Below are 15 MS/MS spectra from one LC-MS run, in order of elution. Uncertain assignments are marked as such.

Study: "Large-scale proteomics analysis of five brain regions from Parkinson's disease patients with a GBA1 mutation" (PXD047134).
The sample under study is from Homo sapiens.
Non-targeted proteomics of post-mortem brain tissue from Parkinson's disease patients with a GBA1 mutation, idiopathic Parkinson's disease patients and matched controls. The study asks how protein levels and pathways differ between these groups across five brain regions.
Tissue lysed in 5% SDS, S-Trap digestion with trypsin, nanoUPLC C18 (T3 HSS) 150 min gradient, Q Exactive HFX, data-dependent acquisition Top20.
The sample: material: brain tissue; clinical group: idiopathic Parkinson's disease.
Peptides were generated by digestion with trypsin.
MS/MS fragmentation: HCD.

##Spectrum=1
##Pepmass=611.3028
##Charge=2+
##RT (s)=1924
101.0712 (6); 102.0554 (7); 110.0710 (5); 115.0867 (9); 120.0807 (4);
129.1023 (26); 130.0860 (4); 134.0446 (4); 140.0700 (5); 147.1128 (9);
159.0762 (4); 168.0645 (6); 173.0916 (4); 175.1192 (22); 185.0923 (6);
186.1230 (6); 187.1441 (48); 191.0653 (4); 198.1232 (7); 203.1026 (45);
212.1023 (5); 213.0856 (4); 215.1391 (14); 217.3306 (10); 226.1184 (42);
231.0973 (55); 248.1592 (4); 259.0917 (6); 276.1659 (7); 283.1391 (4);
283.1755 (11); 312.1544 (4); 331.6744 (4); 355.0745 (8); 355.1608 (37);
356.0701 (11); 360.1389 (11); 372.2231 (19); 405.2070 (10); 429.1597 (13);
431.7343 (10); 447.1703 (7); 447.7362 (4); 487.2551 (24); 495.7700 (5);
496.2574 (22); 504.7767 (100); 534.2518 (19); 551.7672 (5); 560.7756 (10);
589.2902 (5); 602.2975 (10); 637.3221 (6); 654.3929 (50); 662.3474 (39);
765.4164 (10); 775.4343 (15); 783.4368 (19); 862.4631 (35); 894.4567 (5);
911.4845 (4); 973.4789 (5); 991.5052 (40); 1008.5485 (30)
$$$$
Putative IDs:
#1 TEESIKETER [99%]
Peak identities: 175.12 y1; 405.21 y3; 534.25 y4; 662.35 y5; 331.67 y5²⁺; 775.43 y6; 862.46 y7; 431.73 y7²⁺; 991.51 y8; 496.26 y8²⁺; 560.78 y9²⁺; 231.10 b2; 360.14 b3; 447.17 b4; 487.26 y8-H2O²⁺; 551.77 y9-H2O²⁺; 213.09 b2-H2O; 429.16 b4-H2O; 203.10 a2; 602.30 precursor-H2O²⁺; 259.09 internal EE; 102.06 Imm-E

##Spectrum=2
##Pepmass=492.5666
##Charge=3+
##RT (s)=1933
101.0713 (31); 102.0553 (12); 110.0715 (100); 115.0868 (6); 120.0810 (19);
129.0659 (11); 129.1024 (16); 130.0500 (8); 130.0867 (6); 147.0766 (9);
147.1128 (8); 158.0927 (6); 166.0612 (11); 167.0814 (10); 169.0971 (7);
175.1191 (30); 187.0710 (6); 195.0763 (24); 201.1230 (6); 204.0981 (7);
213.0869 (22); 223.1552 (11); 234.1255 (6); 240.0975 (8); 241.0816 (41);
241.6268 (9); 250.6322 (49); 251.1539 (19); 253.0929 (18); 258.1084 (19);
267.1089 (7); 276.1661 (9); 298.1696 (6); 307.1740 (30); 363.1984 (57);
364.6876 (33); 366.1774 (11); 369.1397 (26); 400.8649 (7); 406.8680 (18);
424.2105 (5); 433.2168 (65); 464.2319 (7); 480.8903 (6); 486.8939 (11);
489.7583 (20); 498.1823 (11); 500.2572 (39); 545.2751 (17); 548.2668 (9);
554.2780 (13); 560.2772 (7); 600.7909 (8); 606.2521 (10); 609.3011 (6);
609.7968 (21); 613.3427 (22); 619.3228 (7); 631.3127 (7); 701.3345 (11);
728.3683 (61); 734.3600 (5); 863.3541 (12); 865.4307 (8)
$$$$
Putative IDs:
#1 EEQE[-18.0106]LHDIHSTR [85%]
Peak identities: 175.12 y1; 276.17 y2; 363.20 y3; 500.26 y4; 250.63 y4²⁺; 613.34 y5; 307.17 y5²⁺; 728.37 y6; 364.69 y6²⁺; 865.43 y7; 433.22 y7²⁺; 489.76 y8²⁺; 545.28 y9²⁺; 609.30 y10²⁺; 498.18 b4; 863.35 b7; 158.09 y1-NH3; 241.63 y4-H2O²⁺; 298.17 y5-H2O²⁺; 424.21 y7-H2O²⁺; 600.79 y10-NH3²⁺; 241.08 b2-H2O; 369.14 b3-H2O; 102.06 a1; 486.89 precursor-NH3³⁺; 240.10 internal QE[-18.0106]; 253.09 internal HD; 258.11 internal EQ; 366.18 internal LHD; 101.07 Imm-Q; 110.07 Imm-H

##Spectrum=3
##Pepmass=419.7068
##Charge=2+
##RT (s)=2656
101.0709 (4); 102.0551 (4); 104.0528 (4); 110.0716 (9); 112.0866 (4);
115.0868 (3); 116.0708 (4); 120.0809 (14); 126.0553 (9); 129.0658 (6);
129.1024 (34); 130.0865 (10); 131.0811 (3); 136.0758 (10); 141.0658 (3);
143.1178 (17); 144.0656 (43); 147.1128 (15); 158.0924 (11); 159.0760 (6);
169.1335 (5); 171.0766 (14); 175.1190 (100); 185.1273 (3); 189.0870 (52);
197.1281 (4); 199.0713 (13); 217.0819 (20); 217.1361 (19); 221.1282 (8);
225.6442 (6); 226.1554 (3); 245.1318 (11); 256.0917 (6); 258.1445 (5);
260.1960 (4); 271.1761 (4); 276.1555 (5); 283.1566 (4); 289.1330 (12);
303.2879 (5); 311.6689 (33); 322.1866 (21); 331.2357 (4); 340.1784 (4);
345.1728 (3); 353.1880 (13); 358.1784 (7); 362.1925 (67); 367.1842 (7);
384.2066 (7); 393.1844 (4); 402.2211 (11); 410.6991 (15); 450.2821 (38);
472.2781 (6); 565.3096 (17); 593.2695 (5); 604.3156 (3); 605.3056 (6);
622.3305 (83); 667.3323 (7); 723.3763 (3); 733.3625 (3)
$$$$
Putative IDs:
#1 DTGDKFR [99%]
Peak identities: 175.12 y1; 322.19 y2; 450.28 y3; 565.31 y4; 283.16 y4²⁺; 622.33 y5; 311.67 y5²⁺; 723.38 y6; 362.19 y6²⁺; 217.08 b2; 158.09 y1-NH3; 604.32 y5-H2O; 605.31 y5-NH3; 353.19 y6-H2O²⁺; 199.07 b2-H2O; 256.09 b3-H2O; 189.09 a2; 410.70 precursor-H2O²⁺; 131.08 internal TG-CO; 141.07 internal TG-H2O; 159.08 internal TG; 112.09 Imm-R-NH3; 120.08 Imm-F

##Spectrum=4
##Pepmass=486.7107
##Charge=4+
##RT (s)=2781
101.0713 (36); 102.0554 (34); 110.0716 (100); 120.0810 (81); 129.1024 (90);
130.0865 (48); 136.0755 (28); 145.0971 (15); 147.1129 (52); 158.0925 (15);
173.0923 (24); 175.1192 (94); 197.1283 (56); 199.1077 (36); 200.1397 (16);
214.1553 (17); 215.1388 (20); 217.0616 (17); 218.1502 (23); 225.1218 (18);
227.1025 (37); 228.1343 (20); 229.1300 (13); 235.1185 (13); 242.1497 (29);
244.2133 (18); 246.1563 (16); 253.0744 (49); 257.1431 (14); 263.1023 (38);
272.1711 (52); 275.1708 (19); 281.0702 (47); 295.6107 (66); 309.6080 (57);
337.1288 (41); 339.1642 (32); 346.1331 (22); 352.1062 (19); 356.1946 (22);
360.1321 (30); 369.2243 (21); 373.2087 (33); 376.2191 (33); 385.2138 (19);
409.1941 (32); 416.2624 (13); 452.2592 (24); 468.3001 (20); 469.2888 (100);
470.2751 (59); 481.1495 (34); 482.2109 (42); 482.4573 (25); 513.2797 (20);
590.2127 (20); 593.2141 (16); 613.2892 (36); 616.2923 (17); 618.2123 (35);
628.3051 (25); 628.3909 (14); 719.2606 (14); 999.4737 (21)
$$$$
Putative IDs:
#1 C[+39.9949]HAEHTPEEEIDHTGAK [75%]
Peak identities: 147.11 y1; 218.15 y2; 275.17 y3; 376.22 y4; 513.28 y5; 257.14 y5²⁺; 628.31 y6; 999.47 y9; 613.29 y11²⁺; 409.19 y11³⁺; 281.07 b2; 352.11 b3; 481.15 b4; 618.21 b5; 309.61 b5²⁺; 719.26 b6; 360.13 b6²⁺; 129.10 y1-H2O; 130.09 y1-NH3; 200.14 y2-H2O; 593.21 b10-H2O²⁺; 253.07 a2; 590.21 a5; 482.21 precursor-H2O⁴⁺; 482.46 precursor-NH3⁴⁺; 102.06 Imm-E; 110.07 Imm-H

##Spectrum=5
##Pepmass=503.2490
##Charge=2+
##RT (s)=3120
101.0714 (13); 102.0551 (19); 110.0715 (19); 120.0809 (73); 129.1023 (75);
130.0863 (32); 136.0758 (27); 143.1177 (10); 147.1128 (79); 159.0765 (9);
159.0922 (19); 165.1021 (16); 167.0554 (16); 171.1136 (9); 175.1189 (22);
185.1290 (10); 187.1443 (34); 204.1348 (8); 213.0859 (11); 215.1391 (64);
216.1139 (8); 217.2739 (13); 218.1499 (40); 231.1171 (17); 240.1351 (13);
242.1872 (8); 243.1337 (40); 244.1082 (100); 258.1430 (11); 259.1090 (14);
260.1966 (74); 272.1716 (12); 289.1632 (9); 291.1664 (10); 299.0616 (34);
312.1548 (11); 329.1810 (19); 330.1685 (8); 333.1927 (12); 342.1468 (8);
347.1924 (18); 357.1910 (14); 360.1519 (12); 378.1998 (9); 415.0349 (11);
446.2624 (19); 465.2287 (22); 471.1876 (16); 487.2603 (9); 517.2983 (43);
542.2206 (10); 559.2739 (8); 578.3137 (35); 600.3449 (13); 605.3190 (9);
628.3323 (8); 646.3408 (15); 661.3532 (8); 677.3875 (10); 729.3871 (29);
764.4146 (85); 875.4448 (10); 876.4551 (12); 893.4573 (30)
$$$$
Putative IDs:
#1 EFT[-18.0106]EAVEAK [85%]
Peak identities: 147.11 y1; 218.15 y2; 347.19 y3; 446.26 y4; 517.30 y5; 646.34 y6; 360.15 b3; 129.10 y1-H2O; 130.09 y1-NH3; 329.18 y3-H2O; 330.17 y3-NH3; 628.33 y6-H2O; 259.11 b2-H2O; 342.15 b3-H2O; 471.19 b4-H2O; 542.22 b5-H2O; 102.06 a1; 120.08 Imm-F

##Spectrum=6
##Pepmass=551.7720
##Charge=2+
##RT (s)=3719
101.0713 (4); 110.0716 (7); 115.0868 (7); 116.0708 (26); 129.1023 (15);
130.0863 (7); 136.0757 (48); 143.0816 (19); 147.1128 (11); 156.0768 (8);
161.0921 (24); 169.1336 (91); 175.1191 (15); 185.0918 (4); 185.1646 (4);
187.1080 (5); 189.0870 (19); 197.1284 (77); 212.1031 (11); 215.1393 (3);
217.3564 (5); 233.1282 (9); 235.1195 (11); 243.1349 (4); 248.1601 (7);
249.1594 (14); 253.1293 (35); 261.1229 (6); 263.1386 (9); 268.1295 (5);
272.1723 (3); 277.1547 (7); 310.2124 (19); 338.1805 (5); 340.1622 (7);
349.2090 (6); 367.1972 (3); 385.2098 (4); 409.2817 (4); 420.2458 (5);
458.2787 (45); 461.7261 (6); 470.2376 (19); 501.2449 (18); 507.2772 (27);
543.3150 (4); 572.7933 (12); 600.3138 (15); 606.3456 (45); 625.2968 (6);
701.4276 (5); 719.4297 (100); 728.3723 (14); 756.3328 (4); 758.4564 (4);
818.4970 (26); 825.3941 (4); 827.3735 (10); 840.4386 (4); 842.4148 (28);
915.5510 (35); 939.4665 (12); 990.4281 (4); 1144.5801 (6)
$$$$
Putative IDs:
#1 YPNQVYYR [99%]
Peak identities: 175.12 y1; 338.18 y2; 501.24 y3; 600.31 y4; 728.37 y5; 842.41 y6; 939.47 y7; 470.24 y7²⁺; 261.12 b2; 825.39 y6-NH3; 461.73 y7-NH3²⁺; 233.13 a2; 101.07 Imm-Q; 136.08 Imm-Y

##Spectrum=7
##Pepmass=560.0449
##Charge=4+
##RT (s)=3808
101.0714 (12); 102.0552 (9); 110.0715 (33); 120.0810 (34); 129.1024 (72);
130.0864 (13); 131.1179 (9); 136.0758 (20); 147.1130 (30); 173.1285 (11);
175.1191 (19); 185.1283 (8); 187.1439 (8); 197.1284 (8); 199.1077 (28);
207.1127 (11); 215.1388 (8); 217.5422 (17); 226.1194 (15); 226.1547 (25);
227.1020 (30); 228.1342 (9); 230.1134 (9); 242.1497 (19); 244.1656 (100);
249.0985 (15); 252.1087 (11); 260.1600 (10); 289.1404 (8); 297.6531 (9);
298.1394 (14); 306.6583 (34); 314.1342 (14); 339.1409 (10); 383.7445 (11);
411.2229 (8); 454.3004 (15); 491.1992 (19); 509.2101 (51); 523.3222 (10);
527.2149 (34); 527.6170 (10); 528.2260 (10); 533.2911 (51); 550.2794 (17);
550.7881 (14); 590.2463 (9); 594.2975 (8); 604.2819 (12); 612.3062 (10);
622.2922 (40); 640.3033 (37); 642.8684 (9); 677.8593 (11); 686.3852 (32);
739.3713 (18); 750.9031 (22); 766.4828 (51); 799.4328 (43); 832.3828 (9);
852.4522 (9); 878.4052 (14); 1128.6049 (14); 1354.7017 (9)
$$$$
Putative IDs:
#1 GGHSSTLPESFENKPSKPIPK [99%]
Peak identities: 147.11 y1; 244.17 y2; 454.30 y4; 766.48 y7; 383.74 y7²⁺; 642.87 y11²⁺; 686.39 y12²⁺; 750.90 y13²⁺; 799.43 y14²⁺; 533.29 y14³⁺; 252.11 b3; 339.14 b4; 527.21 b6; 640.30 b7; 129.10 y1-H2O; 130.09 y1-NH3; 226.15 y2-H2O; 509.21 b6-H2O; 622.29 b7-H2O; 612.31 a7; 187.14 internal TL-CO; 197.13 internal TL-H2O; 199.11 internal PE-CO; 215.14 internal TL; 227.10 internal PE; 314.13 internal PES; 523.32 internal PSKPI; 590.25 internal PESFE; 102.06 Imm-E; 110.07 Imm-H; 120.08 Imm-F

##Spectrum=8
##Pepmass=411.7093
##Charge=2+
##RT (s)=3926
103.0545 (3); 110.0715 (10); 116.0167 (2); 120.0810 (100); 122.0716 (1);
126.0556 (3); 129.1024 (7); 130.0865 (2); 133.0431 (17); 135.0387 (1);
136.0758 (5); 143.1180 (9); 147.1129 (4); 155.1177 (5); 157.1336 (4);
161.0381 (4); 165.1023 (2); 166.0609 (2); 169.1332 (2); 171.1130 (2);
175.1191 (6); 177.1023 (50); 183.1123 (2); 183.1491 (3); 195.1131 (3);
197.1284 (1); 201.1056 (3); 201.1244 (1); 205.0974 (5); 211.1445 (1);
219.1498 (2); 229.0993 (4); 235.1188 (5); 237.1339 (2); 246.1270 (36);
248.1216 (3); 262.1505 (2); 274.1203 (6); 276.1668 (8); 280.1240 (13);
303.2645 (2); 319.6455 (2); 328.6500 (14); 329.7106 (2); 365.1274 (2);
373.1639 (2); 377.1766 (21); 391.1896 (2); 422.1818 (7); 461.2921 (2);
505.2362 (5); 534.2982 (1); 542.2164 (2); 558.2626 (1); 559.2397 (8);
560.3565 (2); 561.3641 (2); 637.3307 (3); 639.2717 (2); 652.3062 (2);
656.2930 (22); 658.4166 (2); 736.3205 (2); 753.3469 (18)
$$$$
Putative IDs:
#1 GLFGGN[+0.9840]TR [50%]
Peak identities: 175.12 y1; 276.17 y2; 391.19 y3; 505.24 y5; 652.31 y6; 171.11 b2; 143.12 a2; 120.08 Imm-F

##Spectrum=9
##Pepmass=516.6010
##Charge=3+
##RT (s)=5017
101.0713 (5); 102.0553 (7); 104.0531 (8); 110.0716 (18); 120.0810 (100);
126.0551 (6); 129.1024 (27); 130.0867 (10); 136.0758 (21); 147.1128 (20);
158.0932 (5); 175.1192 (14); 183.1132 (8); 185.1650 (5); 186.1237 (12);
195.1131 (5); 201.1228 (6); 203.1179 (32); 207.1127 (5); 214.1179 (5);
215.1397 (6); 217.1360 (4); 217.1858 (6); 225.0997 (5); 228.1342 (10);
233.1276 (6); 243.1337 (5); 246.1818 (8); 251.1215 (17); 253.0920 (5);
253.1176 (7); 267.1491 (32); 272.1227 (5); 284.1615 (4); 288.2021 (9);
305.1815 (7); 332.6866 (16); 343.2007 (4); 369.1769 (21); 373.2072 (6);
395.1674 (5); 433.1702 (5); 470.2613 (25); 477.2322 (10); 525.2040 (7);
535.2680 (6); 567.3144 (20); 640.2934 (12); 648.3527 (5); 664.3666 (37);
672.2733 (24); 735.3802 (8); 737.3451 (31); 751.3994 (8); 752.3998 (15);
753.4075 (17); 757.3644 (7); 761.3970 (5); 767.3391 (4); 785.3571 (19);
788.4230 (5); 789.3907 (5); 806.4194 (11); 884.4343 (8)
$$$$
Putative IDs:
#1 HSQN[+0.9840]GFIVPPPPEK [98%]
Peak identities: 147.11 y1; 373.21 y3; 470.26 y4; 567.31 y5; 284.16 y5²⁺; 664.37 y6; 332.69 y6²⁺; 225.10 b2; 525.20 b5; 672.27 b6; 785.36 b7; 884.43 b8; 129.10 y1-H2O; 130.09 y1-NH3; 757.36 a7; 195.11 internal PP; 101.07 Imm-Q; 102.06 Imm-E; 110.07 Imm-H; 120.08 Imm-F

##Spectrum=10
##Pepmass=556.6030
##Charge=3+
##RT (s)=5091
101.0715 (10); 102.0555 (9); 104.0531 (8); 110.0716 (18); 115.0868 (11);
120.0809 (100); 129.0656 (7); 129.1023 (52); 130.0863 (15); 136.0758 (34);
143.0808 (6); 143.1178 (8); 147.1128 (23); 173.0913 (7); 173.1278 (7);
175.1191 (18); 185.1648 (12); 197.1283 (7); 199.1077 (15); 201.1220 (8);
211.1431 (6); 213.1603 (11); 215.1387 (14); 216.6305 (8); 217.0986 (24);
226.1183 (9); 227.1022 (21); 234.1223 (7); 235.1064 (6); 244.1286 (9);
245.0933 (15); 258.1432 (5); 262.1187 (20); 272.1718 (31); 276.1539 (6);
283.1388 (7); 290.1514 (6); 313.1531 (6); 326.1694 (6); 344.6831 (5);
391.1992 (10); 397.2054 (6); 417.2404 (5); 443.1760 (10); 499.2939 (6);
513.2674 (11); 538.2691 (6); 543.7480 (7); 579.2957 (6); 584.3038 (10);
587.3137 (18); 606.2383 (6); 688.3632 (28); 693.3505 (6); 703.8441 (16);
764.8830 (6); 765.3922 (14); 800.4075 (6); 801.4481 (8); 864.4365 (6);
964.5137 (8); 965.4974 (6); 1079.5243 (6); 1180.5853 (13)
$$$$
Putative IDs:
#1 FNPETDYLTGT[-18.0106]DGKK [45%]
#2 FNPETDYLTGTD[-18.0106]GKK [40%]
The doubt is over which residue is modified.
Peak identities (top candidate): 147.11 y1; 587.31 y6; 688.36 y7; 344.68 y7²⁺; 801.45 y8; 964.51 y9; 1180.59 y11; 703.84 y13²⁺; 262.12 b2; 129.10 y1-H2O; 130.09 y1-NH3; 513.27 y5-NH3; 245.09 b2-NH3; 234.12 a2; 443.18 internal PETD; 606.24 internal PETDY; 102.06 Imm-E; 120.08 Imm-F; 136.08 Imm-Y

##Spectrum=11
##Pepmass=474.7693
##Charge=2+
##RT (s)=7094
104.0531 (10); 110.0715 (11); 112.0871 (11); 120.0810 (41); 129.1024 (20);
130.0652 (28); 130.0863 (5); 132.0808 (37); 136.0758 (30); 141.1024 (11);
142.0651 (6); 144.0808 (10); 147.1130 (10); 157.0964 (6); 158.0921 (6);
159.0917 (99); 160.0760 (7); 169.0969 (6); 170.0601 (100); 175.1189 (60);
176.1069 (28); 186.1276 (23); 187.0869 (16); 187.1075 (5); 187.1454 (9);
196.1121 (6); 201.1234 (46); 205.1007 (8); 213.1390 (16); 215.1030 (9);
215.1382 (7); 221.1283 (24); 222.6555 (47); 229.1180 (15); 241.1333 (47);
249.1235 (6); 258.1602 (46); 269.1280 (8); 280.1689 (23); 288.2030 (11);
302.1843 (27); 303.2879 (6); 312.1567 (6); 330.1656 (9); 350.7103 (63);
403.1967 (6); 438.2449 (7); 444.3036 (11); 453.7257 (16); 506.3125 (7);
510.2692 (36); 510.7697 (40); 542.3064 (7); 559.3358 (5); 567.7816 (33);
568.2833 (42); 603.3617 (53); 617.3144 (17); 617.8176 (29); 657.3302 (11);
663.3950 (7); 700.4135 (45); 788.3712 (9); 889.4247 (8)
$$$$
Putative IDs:
#1 FTPPAFIR [98%]
Peak identities: 175.12 y1; 288.20 y2; 506.31 y4; 603.36 y5; 302.18 y5²⁺; 700.41 y6; 350.71 y6²⁺; 249.12 b2; 158.09 y1-NH3; 221.13 a2; 112.09 Imm-R-NH3; 120.08 Imm-F

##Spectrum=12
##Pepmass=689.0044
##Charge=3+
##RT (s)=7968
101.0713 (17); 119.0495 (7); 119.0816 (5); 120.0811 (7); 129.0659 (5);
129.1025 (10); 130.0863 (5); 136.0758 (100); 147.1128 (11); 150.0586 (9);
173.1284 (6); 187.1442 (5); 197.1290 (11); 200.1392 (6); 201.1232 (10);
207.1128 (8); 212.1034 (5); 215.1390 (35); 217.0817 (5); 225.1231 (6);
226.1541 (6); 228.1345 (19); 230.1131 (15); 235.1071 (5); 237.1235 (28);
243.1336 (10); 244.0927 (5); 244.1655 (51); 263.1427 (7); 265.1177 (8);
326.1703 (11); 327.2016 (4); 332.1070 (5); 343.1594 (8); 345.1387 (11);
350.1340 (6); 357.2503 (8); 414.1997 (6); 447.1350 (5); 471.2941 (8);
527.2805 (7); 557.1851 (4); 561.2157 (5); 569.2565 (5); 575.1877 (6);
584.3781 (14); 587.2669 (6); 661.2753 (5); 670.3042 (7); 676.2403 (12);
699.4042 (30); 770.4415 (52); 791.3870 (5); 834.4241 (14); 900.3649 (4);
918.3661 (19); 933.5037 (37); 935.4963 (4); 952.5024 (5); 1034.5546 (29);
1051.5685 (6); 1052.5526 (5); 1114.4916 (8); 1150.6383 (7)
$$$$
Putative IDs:
#1 EITQDTN[+0.9840]DITYADLNLPK [95%]
Peak identities: 147.11 y1; 244.17 y2; 357.25 y3; 471.29 y4; 584.38 y5; 699.40 y6; 770.44 y7; 933.50 y8; 1034.55 y9; 243.13 b2; 587.27 b5; 918.37 b8; 129.10 y1-H2O; 130.09 y1-NH3; 226.15 y2-H2O; 225.12 b2-H2O; 326.17 b3-H2O; 569.26 b5-H2O; 670.30 b6-H2O; 900.36 b8-H2O; 1114.49 b10-H2O; 215.14 a2; 200.14 internal LN-CO; 207.11 internal YA-CO; 212.10 internal TQ-H2O; 217.08 internal DT; 228.13 internal LN; 230.11 internal TQ; 235.11 internal YA; 237.12 internal TY-CO; 244.09 internal QD; 265.12 internal TY; 332.11 internal DTN[+0.9840]; 343.16 internal DLN; 345.14 internal TQD; 350.13 internal YAD; 414.20 internal ADLN; 447.14 internal DTN[+0.9840]D; 101.07 Imm-Q; 136.08 Imm-Y

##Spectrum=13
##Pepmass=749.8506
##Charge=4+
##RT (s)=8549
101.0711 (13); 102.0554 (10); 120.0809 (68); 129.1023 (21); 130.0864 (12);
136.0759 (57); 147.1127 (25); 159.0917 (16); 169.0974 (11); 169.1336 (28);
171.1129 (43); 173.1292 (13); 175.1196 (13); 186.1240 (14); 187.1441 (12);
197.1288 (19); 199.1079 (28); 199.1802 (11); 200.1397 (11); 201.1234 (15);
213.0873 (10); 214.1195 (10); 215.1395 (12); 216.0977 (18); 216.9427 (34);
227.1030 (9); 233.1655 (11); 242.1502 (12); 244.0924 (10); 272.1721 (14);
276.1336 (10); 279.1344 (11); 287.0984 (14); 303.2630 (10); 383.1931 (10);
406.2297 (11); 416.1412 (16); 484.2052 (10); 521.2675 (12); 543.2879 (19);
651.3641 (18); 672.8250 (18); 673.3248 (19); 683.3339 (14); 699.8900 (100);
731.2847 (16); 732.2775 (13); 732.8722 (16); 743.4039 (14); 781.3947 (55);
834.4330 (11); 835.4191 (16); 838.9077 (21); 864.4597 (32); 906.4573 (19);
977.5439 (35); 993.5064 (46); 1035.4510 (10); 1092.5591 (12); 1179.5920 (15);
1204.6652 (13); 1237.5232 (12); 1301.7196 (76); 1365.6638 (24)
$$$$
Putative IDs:
#1 N[+0.9840]GNELSDFQTNVDPVGESVSYSIHSTAK [85%]
#2 NGN[+0.9840]ELSDFQTNVDPVGESVSYSIHSTAK [15%]
The doubt is over which residue is modified.
Peak identities (top candidate): 147.11 y1; 406.23 y4; 543.29 y5; 743.40 y7; 993.51 y9; 1092.56 y10; 1179.59 y11; 1365.66 y13; 683.33 y13²⁺; 732.87 y14²⁺; 781.39 y15²⁺; 521.27 y15³⁺; 838.91 y16²⁺; 287.10 b3; 416.14 b4; 731.28 b7; 129.10 y1-H2O; 130.09 y1-NH3; 200.14 y2-H2O; 201.12 y2-NH3; 383.19 internal PVGE; 101.07 Imm-Q; 102.06 Imm-E; 120.08 Imm-F; 136.08 Imm-Y

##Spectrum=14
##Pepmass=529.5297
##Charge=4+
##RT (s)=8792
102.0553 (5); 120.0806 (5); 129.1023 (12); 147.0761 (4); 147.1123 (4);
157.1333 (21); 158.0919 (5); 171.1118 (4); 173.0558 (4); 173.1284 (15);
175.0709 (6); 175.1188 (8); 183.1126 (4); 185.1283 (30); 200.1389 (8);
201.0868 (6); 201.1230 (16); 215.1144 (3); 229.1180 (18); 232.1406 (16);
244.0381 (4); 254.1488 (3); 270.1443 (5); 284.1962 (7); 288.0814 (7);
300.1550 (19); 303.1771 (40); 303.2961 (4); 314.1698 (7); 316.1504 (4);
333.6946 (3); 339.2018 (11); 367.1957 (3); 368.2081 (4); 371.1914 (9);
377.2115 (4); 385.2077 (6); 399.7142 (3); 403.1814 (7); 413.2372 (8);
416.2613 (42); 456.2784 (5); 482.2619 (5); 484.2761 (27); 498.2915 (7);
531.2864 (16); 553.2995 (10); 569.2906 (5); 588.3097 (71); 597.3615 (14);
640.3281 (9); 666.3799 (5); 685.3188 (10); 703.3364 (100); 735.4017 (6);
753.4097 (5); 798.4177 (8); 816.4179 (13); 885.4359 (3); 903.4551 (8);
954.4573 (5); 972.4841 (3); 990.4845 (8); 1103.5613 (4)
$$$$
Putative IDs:
#1 DLQGRLN[+0.9840]SLTTVLGQEVDR [70%]
#2 DLQ[+0.9840]GRLNSLTTVLGQEVDR [5%]
The doubt is over which residue is modified.
Peak identities (top candidate): 175.12 y1; 703.34 y6; 816.42 y7; 229.12 b2; 798.42 b7; 399.71 b7²⁺; 885.44 b8; 735.40 b14²⁺; 158.09 y1-NH3; 685.32 y6-H2O; 201.12 a2; 316.15 internal LN[+0.9840]S; 102.06 Imm-E

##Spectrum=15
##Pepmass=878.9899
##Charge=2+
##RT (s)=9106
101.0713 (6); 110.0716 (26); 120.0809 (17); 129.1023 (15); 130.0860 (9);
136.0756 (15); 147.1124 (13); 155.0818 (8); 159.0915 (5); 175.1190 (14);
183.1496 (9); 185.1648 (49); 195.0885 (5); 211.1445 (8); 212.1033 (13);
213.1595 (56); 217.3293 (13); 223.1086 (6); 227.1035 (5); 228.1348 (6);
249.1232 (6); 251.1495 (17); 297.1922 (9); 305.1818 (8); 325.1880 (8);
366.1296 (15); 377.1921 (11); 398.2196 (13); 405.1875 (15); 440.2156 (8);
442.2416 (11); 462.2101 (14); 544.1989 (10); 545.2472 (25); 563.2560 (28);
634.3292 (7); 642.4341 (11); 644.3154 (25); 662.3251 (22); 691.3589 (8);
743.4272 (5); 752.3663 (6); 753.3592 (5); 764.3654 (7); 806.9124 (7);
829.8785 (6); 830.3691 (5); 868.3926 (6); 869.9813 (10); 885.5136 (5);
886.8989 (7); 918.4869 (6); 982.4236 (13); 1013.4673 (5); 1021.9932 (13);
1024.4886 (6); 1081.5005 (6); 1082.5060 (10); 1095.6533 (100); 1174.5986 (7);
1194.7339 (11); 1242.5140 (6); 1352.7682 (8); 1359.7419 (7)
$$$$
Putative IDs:
#1 LD[-18.0106]GHGTVPLGADQILLR [35%]
Peak identities: 175.12 y1; 642.43 y5; 885.51 y8; 1095.65 y10; 405.19 b4; 462.21 b5; 563.26 b6; 662.33 b7; 545.25 b6-H2O; 644.32 b7-H2O; 377.19 a4; 634.33 a7; 869.98 precursor-H2O²⁺; 101.07 Imm-Q; 110.07 Imm-H